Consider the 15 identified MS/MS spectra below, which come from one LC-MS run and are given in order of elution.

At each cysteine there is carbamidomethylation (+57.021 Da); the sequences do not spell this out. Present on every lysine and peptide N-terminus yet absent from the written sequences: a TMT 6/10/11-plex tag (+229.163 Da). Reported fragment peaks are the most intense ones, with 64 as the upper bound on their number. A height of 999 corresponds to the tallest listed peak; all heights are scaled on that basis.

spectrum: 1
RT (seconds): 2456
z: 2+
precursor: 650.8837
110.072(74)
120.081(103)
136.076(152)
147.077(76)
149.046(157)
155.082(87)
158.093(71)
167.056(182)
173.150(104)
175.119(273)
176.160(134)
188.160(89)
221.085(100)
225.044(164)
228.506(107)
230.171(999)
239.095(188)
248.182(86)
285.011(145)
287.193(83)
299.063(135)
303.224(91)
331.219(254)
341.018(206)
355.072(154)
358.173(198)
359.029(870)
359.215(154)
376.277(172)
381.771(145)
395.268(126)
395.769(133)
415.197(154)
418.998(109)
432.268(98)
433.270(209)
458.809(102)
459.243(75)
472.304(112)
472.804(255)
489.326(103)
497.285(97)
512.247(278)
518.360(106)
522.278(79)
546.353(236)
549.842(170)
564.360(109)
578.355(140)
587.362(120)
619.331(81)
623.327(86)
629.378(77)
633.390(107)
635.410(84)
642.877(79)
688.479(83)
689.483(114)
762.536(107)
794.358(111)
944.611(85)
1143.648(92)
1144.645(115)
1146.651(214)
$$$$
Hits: {"TKTPGPGGQ": "85%"}
Bond coverage: 6 of 8
Annotation: 147.077: y1, 230.171: intact tag, 303.224: a1, 331.219: b1, 358.173: y4, 415.197: y5, 472.304: b5²⁺, 512.247: y6, 688.479: b2

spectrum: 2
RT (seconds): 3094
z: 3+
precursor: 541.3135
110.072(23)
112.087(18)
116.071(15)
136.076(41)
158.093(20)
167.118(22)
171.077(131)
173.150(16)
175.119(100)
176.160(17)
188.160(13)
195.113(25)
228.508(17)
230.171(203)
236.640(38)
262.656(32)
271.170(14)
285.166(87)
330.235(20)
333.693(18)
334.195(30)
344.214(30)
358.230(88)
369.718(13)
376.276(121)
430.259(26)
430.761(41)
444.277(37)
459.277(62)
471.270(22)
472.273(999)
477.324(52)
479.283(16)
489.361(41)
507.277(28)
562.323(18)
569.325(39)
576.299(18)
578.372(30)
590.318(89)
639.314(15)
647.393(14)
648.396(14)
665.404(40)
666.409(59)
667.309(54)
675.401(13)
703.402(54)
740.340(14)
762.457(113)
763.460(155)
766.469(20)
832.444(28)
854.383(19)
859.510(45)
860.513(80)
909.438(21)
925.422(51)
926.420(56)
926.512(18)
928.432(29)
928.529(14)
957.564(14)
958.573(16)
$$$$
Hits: {"QNPPPPPSTTK": "99%"}
Bond coverage: 9 of 10 | Protein match: Sphingolipid long chain base-responsive protein PIL1 (PIL1, P53252) | Taxon: Saccharomyces cerevisiae
Annotation: 167.118: PP-CO internal, 195.113: PP internal, 230.171: intact tag, 330.235: a1, 358.230: b1, 376.276: y1, 430.259: y6²⁺, 444.277: a2, 472.273: b2, 477.324: y2, 569.325: b3, 578.372: y3, 647.393: y4-H2O, 665.404: y4, 762.457: y5, 859.510: y6

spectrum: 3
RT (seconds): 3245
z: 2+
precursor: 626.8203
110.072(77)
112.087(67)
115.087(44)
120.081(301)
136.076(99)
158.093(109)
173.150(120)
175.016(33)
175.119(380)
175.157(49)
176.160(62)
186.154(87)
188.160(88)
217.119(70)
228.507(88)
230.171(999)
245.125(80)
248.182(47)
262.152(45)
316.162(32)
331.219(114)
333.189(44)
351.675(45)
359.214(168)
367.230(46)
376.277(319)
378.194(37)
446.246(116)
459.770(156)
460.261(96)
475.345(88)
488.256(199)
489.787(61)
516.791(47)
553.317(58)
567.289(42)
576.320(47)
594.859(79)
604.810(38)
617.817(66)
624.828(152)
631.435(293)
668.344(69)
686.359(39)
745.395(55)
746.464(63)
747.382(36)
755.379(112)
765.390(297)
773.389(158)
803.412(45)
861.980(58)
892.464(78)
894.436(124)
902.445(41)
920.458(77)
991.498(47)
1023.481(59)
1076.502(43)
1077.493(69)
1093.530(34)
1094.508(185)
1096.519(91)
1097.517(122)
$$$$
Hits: {"EEPTSFASR": "99%"}
Bond coverage: 8 of 8 | Protein match: ATP-dependent molecular chaperone HSC82 (HSC82, P15108) | Taxon: Saccharomyces cerevisiae
Annotation: 112.087: imm. R-NH3, 120.081: imm. F, 158.093: y1-NH3, 175.119: y1, 230.171: intact tag, 245.125: y2-NH3, 262.152: y2, 316.162: y3-NH3, 331.219: a1, 333.189: y3, 359.214: b1, 460.261: a2, 488.256: b2, 567.289: y5, 617.817: precursor-H2O²⁺, 668.344: y6, 686.359: b4, 745.395: a5, 747.382: y7-H2O, 755.379: b5-H2O, 765.390: y7, 773.389: b5, 892.464: a6, 894.436: y8, 902.445: b6-H2O, 920.458: b6, 991.498: b7

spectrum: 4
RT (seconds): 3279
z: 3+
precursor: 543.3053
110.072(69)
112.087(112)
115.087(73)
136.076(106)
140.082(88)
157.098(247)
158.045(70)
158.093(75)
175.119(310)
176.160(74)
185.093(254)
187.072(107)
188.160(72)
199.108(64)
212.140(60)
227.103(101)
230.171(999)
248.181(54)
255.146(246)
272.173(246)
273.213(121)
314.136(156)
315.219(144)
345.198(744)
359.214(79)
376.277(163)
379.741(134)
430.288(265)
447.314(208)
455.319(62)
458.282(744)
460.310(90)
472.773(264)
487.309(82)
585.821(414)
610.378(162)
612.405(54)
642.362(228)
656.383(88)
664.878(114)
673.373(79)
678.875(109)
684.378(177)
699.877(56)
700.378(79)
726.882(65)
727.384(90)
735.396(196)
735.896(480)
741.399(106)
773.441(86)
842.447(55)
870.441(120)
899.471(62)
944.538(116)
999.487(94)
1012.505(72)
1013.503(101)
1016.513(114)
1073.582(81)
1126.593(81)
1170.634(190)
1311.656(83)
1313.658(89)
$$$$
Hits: {"DLPEGEEKPR": "99%"}
Bond coverage: 9 of 9 | Protein match: Heat shock protein homolog SSE1 (SSE1, P32589) | Taxon: Saccharomyces cerevisiae
Annotation: 112.087: imm. R-NH3, 158.093: y1-NH3, 175.119: y1, 187.072: EG internal, 199.108: PE-CO internal, 227.103: PE internal, 230.171: intact tag, 255.146: y2-NH3, 272.173: y2, 315.219: y3²⁺, 345.198: b1, 379.741: y4²⁺, 430.288: a2, 455.319: KP internal, 458.282: b2, 472.773: y6²⁺, 487.309: EK internal, 585.821: y8²⁺, 612.405: y3-NH3, 642.362: y9²⁺, 656.383: a4, 673.373: GEEK internal, 678.875: b8²⁺, 684.378: b4, 741.399: b5, 842.447: a6, 870.441: b6, 899.471: PEGEEK internal, 944.538: y6, 999.487: b7, 1073.582: y7, 1170.634: y8

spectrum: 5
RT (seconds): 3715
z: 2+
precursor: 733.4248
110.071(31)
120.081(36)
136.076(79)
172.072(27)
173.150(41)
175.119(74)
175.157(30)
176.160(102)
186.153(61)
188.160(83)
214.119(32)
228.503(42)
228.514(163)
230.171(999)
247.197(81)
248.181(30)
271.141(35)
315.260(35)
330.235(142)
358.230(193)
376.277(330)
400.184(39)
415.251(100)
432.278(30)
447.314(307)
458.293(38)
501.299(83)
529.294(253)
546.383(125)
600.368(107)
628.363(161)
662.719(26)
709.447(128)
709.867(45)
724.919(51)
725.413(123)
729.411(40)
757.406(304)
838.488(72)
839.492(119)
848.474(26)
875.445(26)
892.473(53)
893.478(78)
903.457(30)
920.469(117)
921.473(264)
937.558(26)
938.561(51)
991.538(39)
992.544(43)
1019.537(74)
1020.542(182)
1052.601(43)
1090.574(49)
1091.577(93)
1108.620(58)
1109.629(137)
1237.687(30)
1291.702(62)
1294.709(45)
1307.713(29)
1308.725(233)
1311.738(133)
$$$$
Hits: {"QGNVEYVAK": "99%"}
Bond coverage: 8 of 8 | Protein match: Aspartate aminotransferase, cytoplasmic (AAT2, P23542) | Taxon: Saccharomyces cerevisiae
Annotation: 136.076: imm. Y, 172.072: GN internal, 214.119: NV internal, 230.171: intact tag, 271.141: GNV internal, 330.235: a1, 358.230: b1, 376.277: y1, 400.184: GNVE internal, 415.251: b2, 447.314: y2, 501.299: a3, 529.294: b3, 546.383: y3, 600.368: a4, 628.363: b4, 709.447: y4, 724.919: precursor-NH3²⁺, 729.411: a5, 757.406: b5, 838.488: y5, 892.473: a6, 920.469: b6, 937.558: y6, 991.538: a7, 992.544: a7 M+1, 1019.537: b7, 1090.574: b8, 1108.620: y8

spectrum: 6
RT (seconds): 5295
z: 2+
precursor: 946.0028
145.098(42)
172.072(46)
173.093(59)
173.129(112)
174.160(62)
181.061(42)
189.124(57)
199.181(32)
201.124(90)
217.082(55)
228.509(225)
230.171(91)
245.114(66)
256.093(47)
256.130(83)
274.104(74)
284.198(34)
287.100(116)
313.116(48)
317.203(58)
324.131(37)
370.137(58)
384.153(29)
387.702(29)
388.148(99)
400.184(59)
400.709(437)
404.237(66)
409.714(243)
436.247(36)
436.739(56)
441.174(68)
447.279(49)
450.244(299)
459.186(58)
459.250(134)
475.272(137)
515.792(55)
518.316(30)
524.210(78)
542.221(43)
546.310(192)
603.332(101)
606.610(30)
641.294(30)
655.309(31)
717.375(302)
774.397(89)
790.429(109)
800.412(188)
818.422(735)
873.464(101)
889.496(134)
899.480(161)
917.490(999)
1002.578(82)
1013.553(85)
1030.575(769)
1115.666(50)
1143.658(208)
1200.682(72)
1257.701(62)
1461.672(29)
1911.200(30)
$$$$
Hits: {"SSAAGNTVIIGGGDTATVA": "99%"}
Bond coverage: 13 of 18 | Protein match: Phosphoglycerate kinase (PGK1, P00560) | Taxon: Saccharomyces cerevisiae
Annotation: 145.098: TA-CO internal, 172.072: GN internal, 173.093: TA internal, 173.129: TV-CO internal, 189.124: y2, 201.124: TV internal, 217.082: DT internal, 230.171: intact tag, 256.093: GDT-H2O internal, 274.104: GDT internal, 284.198: IIG internal, 287.100: GGGD internal, 317.203: b1, 404.237: b2, 447.279: a3, 475.272: b3, 518.316: a4, 546.310: b4, 603.332: b5, 717.375: b6, 790.429: a7, 800.412: b7-H2O, 818.422: b7, 889.496: a8, 899.480: b8-H2O, 917.490: b8, 1002.578: a9, 1013.553: b9-NH3, 1030.575: b9, 1115.666: a10, 1143.658: b10, 1200.682: b11, 1257.701: b12

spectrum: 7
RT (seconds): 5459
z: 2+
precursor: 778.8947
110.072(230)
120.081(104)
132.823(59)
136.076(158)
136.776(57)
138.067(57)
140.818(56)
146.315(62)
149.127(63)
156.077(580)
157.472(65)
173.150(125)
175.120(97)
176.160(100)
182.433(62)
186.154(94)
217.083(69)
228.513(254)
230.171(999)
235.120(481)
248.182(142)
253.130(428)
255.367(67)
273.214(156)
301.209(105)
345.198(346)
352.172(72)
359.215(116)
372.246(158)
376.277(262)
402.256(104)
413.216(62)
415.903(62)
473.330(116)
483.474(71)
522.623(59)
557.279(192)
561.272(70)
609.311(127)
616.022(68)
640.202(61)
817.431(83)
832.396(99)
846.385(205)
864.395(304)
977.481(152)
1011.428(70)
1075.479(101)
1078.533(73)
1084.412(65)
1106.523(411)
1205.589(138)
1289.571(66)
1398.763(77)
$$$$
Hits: {"DPDGYSIEVVPH": "99%"}
Bond coverage: 8 of 11 | Protein match: Glyoxalase I (GLO1, P50107) | Taxon: Saccharomyces cerevisiae
Annotation: 110.072: imm. H, 136.076: imm. Y, 138.067: y1-H2O, 156.077: y1, 230.171: intact tag, 235.120: y2-H2O, 253.130: y2, 345.198: b1, 557.279: b3, 846.385: b6-H2O, 864.395: b6, 977.481: b7, 1078.533: a8, 1106.523: b8, 1205.589: b9

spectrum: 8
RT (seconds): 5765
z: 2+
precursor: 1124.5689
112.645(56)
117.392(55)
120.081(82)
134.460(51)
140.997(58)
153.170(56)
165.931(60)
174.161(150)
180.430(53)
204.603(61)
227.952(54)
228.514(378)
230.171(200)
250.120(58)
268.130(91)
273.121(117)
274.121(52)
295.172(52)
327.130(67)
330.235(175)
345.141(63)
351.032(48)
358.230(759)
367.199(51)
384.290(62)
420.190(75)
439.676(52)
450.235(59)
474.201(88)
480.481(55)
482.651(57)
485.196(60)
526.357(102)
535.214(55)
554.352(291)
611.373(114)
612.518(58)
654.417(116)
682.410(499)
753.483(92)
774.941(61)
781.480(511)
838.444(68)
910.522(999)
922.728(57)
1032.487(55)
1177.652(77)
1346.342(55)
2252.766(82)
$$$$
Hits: {"QPVGAVEPTSVTQDTGNFAT": "85%"}
Bond coverage: 6 of 19 | Protein match: Coatomer subunit alpha (COP1, P53622) | Taxon: Saccharomyces cerevisiae
Annotation: 120.081: imm. F, 230.171: intact tag, 273.121: TGN internal, 327.130: TQD-H2O internal, 330.235: a1, 345.141: TQD internal, 358.230: b1, 420.190: TGNF internal, 526.357: a3, 554.352: b3, 611.373: b4, 654.417: a5, 682.410: b5, 753.483: a6, 781.480: b6, 910.522: b7, 1177.652: b10-H2O

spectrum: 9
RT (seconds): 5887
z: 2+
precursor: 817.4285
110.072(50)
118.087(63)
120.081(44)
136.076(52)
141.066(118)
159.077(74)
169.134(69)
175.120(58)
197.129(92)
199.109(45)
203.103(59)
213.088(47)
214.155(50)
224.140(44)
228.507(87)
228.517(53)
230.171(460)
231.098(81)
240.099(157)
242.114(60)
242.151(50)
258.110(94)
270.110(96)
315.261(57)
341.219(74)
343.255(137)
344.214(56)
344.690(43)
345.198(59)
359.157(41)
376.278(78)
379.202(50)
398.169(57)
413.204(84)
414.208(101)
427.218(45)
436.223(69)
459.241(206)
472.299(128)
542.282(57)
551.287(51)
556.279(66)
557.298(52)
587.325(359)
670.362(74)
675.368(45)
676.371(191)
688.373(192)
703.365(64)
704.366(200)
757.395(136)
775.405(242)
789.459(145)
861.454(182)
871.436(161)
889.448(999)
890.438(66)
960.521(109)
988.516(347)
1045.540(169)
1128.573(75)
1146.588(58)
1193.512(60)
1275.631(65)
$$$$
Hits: {"IEDTSNVGTEQLV": "99%"}
Bond coverage: 11 of 12 | Protein match: ISWI chromatin-remodeling complex ATPase ISW1 (ISW1, P38144) | Taxon: Saccharomyces cerevisiae
Annotation: 118.087: y1, 141.066: GT-H2O internal, 159.077: GT internal, 203.103: TE-CO internal, 213.088: TE-H2O internal, 214.155: QL-CO internal, 230.171: intact tag, 231.098: TE internal, 240.099: EQ-H2O internal, 242.151: QL internal, 258.110: EQ internal, 315.261: a1, 341.219: y3-H2O, 343.255: b1, 359.157: TEQ internal, 472.299: b2, 587.325: b3, 670.362: b4-H2O, 688.373: b4, 757.395: b5-H2O, 775.405: b5, 861.454: a6, 871.436: b6-H2O, 889.448: b6, 960.521: a7, 988.516: b7, 1045.540: b8, 1128.573: b9-H2O, 1146.588: b9, 1275.631: b10

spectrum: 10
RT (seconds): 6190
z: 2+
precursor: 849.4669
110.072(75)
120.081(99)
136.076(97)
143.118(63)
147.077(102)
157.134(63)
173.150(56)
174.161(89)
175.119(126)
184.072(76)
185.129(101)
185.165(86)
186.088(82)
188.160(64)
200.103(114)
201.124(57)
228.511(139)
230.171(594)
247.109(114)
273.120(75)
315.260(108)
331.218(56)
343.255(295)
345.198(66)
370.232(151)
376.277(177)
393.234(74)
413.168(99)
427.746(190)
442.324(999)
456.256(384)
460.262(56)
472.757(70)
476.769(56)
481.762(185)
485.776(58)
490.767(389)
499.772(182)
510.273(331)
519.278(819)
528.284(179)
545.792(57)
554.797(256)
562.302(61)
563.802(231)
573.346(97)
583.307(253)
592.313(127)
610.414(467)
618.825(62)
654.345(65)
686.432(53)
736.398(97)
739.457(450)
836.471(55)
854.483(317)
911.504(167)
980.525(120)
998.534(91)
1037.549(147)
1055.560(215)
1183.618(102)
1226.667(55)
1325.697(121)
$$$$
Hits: {"IVPAEDGSGAGAAVIAA": "99%"}
Bond coverage: 10 of 16
Annotation: 186.088: GAG internal, 200.103: AGA internal, 230.171: intact tag, 273.120: GSGA internal, 315.260: a1, 343.255: b1, 413.168: PAED internal, 442.324: b2, 610.414: b4, 739.457: b5, 836.471: b6-H2O, 854.483: b6, 911.504: b7, 980.525: b8-H2O, 998.534: b8, 1037.549: b9-H2O, 1055.560: b9, 1183.618: b11, 1325.697: b13

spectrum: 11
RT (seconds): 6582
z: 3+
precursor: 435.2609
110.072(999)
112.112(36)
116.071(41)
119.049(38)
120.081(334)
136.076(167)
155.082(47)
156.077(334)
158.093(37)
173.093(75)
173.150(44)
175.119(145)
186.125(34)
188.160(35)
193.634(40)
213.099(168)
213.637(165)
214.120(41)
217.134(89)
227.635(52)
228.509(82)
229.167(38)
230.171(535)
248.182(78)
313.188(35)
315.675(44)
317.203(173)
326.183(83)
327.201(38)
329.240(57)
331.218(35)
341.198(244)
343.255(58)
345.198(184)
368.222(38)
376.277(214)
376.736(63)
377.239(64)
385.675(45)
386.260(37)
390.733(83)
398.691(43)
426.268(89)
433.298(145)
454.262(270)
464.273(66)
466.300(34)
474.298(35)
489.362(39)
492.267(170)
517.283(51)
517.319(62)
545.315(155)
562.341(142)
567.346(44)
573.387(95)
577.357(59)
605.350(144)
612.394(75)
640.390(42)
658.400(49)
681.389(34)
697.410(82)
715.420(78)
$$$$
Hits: {"SHINVVVIGH": "99%"}
Bond coverage: 8 of 9 | Protein match: Elongation factor 1-alpha (TEF1, P02994) | Taxon: Saccharomyces cerevisiae
Annotation: 110.072: imm. H, 156.077: y1, 213.099: y2, 227.635: b2²⁺, 230.171: intact tag, 313.188: NVV internal, 317.203: b1, 326.183: y3, 327.201: INV internal, 341.198: b4²⁺, 390.733: b5²⁺, 426.268: a2, 454.262: b2, 567.346: b3, 681.389: b4

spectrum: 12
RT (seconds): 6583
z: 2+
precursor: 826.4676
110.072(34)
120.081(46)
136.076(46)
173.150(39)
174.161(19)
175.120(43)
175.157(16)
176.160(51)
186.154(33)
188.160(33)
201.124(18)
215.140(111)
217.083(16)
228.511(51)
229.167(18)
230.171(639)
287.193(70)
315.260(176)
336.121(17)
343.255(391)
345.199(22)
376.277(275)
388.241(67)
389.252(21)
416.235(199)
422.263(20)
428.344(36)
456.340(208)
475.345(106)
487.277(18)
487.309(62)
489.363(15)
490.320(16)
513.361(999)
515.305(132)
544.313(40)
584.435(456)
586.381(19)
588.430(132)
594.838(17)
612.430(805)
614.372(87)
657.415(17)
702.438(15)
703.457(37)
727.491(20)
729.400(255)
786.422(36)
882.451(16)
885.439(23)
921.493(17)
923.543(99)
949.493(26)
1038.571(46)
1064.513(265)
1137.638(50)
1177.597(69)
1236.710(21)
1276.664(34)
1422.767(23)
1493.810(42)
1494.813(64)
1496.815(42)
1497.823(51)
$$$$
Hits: {"GEVVDGYDIVK": "99%"}
Bond coverage: 10 of 10 | Protein match: Peptidyl-prolyl cis-trans isomerase (CPR1, P14832) | Taxon: Saccharomyces cerevisiae
Annotation: 136.076: imm. Y, 230.171: intact tag, 287.193: b1, 336.121: DGY internal, 376.277: y1, 388.241: a2, 416.235: b2, 475.345: y2, 487.309: a3, 515.305: b3, 586.381: a4, 588.430: y3, 614.372: b4, 703.457: y4, 729.400: b5, 786.422: b6, 921.493: a7, 923.543: y6, 949.493: b7, 1038.571: y7, 1064.513: b8, 1137.638: y8, 1177.597: b9, 1236.710: y9, 1276.664: b10

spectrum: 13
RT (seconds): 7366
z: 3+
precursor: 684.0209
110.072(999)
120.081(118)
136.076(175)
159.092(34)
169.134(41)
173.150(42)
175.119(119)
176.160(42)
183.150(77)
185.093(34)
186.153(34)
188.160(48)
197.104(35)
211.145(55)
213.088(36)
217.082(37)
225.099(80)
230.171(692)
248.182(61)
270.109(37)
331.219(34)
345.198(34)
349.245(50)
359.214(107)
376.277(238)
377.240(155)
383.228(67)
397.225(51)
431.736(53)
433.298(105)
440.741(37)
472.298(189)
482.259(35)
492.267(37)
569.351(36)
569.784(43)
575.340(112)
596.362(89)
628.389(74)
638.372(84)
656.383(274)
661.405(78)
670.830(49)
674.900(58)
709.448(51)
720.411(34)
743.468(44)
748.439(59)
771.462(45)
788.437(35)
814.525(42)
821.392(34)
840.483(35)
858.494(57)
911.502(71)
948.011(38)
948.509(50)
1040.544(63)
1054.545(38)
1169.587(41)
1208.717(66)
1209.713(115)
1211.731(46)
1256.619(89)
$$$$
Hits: {"ELPSHSEEYSPLLYR as its M+1 isotope": "99%"}
Bond coverage: 11 of 14 | Protein match: Vacuolar transporter chaperone complex subunit 2 (VTC2, P43585) | Taxon: Saccharomyces cerevisiae
Annotation: 110.072: imm. H, 136.076: imm. Y, 175.119: y1, 183.150: LP-CO internal, 185.093: PS internal, 197.104: SH-CO internal, 211.145: LP internal, 217.082: SE internal, 225.099: SH internal, 230.171: intact tag, 331.219: a1, 359.214: b1, 397.225: b5²⁺, 431.736: b6-H2O²⁺, 440.741: b6²⁺, 472.298: b2, 569.351: b3, 569.784: b8²⁺, 628.389: a4, 638.372: b4-H2O, 656.383: b4, 661.405: y5, 748.439: y6, 911.502: y7, 1040.544: y8, 1169.587: y9, 1256.619: y10

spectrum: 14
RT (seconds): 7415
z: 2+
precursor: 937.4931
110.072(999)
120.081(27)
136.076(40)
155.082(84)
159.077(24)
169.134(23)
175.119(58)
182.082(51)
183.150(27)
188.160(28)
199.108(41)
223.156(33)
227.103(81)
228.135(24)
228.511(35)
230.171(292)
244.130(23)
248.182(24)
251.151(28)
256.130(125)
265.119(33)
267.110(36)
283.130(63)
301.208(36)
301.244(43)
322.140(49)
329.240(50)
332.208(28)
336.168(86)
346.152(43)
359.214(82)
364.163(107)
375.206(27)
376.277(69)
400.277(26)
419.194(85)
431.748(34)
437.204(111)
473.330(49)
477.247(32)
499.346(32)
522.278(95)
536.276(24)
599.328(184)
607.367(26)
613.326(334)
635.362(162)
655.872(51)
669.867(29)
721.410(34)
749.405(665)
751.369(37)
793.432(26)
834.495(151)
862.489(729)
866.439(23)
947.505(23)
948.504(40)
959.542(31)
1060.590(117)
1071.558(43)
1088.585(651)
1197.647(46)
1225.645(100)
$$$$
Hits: {"EYLNLPEHIVPGTY": "99%"}
Bond coverage: 12 of 13
Annotation: 110.072: imm. H, 136.076: imm. Y, 155.082: PG internal, 159.077: GT internal, 182.082: y1, 199.108: PE-CO internal, 223.156: HI-CO internal, 227.103: PE internal, 228.135: LN internal, 230.171: intact tag, 251.151: HI internal, 256.130: PGT internal, 265.119: y2-H2O, 267.110: EH internal, 283.130: y2, 322.140: y3-H2O, 346.152: PEH-H2O internal, 359.214: b1, 364.163: PEH internal, 419.194: y4-H2O, 437.204: y4, 477.247: LPEH internal, 522.278: b2, 536.276: y5, 607.367: a3, 613.326: b8²⁺, 635.362: b3, 669.867: b9²⁺, 721.410: a4, 749.405: b4, 834.495: a5, 862.489: b5, 959.542: b6, 1060.590: a7, 1071.558: b7-NH3, 1088.585: b7, 1197.647: a8, 1225.645: b8

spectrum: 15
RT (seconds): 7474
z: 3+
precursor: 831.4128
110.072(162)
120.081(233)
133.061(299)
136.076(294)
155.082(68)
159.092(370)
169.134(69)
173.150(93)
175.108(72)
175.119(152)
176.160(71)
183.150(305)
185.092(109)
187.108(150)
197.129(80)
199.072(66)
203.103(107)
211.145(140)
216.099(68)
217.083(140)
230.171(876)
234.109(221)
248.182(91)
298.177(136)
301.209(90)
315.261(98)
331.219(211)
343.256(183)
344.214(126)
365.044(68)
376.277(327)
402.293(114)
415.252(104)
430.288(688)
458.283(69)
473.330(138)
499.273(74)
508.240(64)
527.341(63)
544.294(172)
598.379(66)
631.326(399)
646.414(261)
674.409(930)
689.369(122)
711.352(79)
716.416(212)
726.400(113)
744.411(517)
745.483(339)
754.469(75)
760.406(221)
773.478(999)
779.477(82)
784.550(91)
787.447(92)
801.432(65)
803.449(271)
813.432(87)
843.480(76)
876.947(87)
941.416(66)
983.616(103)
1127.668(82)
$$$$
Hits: {"TVPFVPISGWNGDNMIEATTN": "90%"}
Bond coverage: 9 of 20 | Protein match: Elongation factor 1-alpha (TEF1, P02994) | Taxon: Saccharomyces cerevisiae
Annotation: 120.081: imm. F, 133.061: y1, 159.092: imm. W, 216.099: y2-H2O, 217.083: y2-NH3, 230.171: intact tag, 234.109: y2, 298.177: PIS internal, 331.219: b1, 402.293: a2, 430.288: b2, 527.341: b3, 646.414: a4, 674.409: b4, 745.483: a5, 773.478: b5, 983.616: b7, 1127.668: b9

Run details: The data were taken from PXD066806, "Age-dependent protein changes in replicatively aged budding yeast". The analysed material came from Saccharomyces cerevisiae. Recorded for this sample: strain: BY4743 (diploid); material: isolated nuclei. The protein sample was treated with trypsin for digestion. Data were collected on Q Exactive.